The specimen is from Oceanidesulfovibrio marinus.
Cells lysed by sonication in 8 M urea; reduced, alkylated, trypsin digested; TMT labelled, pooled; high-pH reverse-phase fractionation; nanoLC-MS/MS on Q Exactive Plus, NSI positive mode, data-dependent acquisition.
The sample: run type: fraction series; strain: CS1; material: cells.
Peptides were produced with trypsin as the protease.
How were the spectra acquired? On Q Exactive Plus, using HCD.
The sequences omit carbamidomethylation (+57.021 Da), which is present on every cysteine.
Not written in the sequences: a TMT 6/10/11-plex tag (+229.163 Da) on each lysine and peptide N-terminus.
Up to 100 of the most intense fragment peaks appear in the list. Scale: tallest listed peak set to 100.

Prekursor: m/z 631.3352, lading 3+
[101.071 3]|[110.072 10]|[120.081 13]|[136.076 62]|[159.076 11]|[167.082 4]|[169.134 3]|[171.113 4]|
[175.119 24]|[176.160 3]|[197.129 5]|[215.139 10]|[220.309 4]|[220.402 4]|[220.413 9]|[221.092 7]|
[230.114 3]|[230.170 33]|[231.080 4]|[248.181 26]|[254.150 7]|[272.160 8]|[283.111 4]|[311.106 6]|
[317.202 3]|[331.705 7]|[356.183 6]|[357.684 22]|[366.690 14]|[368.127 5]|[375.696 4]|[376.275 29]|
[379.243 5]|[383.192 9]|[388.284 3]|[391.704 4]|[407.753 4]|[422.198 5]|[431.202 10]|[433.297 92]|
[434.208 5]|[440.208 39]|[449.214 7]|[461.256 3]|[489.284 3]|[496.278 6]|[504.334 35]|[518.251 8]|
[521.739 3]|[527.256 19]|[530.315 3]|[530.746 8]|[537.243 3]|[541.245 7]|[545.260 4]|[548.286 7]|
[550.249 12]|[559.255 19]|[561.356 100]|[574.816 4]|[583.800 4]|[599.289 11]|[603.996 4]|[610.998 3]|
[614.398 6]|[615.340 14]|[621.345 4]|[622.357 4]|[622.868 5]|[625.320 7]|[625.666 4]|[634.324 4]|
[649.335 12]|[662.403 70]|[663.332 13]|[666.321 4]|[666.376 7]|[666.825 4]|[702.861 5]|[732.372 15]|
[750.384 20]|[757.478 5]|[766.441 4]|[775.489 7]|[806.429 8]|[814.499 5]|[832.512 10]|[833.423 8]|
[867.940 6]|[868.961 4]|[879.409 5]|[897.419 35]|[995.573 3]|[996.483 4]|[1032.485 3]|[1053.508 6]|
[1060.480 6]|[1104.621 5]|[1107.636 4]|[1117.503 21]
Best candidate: SSGSTTM[+15.9949]YGLTGAGK (confidence 99%)
Monoisotopic mass: 1890.9763 Da
Explained intensity: 60%
Bond coverage: 13 of 14
Protein: Dissimilatory sulfite reductase-asociated protein DsvD (DQK91_03405, A0A6P1ZJF5)
Protein positions: 55-69
Taxon: Oceanidesulfovibrio marinus
Measured neutral mass: 1890.984 Da
Marked peaks: imm Y at 136.076, TG internal at 159.076, GL internal at 171.113, LT-18 internal at 197.129, LT internal at 215.139, YG internal at 221.092, TGA internal at 230.114, intact tag at 230.170, GLT-18 internal at 254.150, GLT internal at 272.160, M[+15.9949]Y-28 internal at 283.111, M[+15.9949]Y internal at 311.106, b1 at 317.202, y5^2+ at 331.705, M[+15.9949]YG internal at 368.127, y1 at 376.275, y6-18^2+ at 379.243, y7-18^2+ at 407.753, y2 at 433.297, b3 at 461.256, y8-18^2+ at 489.284, y3 at 504.334, b4 at 548.286, y4 at 561.356, a5 at 621.345, b5 at 649.335, y5 at 662.403, b6-18 at 732.372, b6 at 750.384, y6-18 at 757.478, y6 at 775.489, y7-18 at 814.499, y7 at 832.512, b7-64 at 833.423, b7-18 at 879.409, b7 at 897.419, y8 at 995.573, b8-64 at 996.483, a8 at 1032.485, b9-64 at 1053.508, b8 at 1060.480, b9 at 1117.503